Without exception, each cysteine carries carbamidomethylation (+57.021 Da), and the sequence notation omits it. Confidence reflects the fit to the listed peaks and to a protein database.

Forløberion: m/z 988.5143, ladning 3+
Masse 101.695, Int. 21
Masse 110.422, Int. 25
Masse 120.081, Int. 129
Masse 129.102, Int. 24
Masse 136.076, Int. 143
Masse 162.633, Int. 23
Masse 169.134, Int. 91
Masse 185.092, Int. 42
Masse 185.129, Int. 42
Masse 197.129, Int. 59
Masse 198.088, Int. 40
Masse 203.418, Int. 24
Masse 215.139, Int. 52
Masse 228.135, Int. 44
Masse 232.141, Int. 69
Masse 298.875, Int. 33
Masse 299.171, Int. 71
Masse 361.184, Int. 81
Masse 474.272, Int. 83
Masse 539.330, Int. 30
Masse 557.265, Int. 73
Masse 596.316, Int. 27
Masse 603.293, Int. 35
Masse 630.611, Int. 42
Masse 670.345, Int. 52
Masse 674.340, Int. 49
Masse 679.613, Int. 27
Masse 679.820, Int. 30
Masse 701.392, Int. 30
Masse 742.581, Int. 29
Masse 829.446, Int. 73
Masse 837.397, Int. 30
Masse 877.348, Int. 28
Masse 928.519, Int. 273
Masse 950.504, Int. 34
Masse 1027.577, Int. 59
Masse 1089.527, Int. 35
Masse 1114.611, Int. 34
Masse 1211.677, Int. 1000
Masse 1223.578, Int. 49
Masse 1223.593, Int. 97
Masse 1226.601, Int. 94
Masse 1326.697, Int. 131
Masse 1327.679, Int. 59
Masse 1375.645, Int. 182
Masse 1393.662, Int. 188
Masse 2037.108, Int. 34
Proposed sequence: IASGLHEELGDTSTLLDPSVVQNLIEGR
Posterior probability: 0.99
Alternative assignments: none found
Mods: none
Theoretical neutral mass: 2962.5247 Da
Error: -1.2 ppm
Bond coverage: 14 of 27
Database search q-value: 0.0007
Protein match: Acetyl-coenzyme A synthetase (Tb08.26A17.430, Q57XD7)
Protein positions: 641-668
Measured neutral mass: 2962.521 Da
Annotation:
Masse 101.695, Int. 21 ?
Masse 110.422, Int. 25 ?
Masse 120.081, Int. 129 ?
Masse 129.102, Int. 24 ?
Masse 136.076, Int. 143 ?
Masse 162.633, Int. 23 ?
Masse 169.134, Int. 91 ?
Masse 185.092, Int. 42 int PS
Masse 185.129, Int. 42 b2
Masse 197.129, Int. 59 int TL-H2O
Masse 198.088, Int. 40 ?
Masse 203.418, Int. 24 ?
Masse 215.139, Int. 52 int TL
Masse 228.135, Int. 44 int VQ
Masse 232.141, Int. 69 y2
Masse 298.875, Int. 33 ?
Masse 299.171, Int. 71 ?
Masse 361.184, Int. 81 y3
Masse 474.272, Int. 83 y4
Masse 539.330, Int. 30 ?
Masse 557.265, Int. 73 ?
Masse 596.316, Int. 27 ?
Masse 603.293, Int. 35 b12-H2O^2+
Masse 630.611, Int. 42 ?
Masse 670.345, Int. 52 ?
Masse 674.340, Int. 49 ?
Masse 679.613, Int. 27 ?
Masse 679.820, Int. 30 ?
Masse 701.392, Int. 30 y6
Masse 742.581, Int. 29 ?
Masse 829.446, Int. 73 y7
Masse 837.397, Int. 30 b8
Masse 877.348, Int. 28 ?
Masse 928.519, Int. 273 y8
Masse 950.504, Int. 34 b9
Masse 1027.577, Int. 59 y9
Masse 1089.527, Int. 35 ?
Masse 1114.611, Int. 34 y10
Masse 1211.677, Int. 1000 y11
Masse 1223.578, Int. 49 ?
Masse 1223.593, Int. 97 b12
Masse 1226.601, Int. 94 ?
Masse 1326.697, Int. 131 y12
Masse 1327.679, Int. 59 ?
Masse 1375.645, Int. 182 ?
Masse 1393.662, Int. 188 b14-H2O
Masse 2037.108, Int. 34 ?

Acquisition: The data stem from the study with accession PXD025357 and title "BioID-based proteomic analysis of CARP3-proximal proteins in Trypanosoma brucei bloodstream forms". Taxonomy: Trypanosoma brucei. Sample conditions: material: cells; time: bloodstream form. For digestion, trypsin was used. Instrument of acquisition: Q Exactive. Processing: isotope clusters collapsed and converted to charge 1; other peaks left as measured.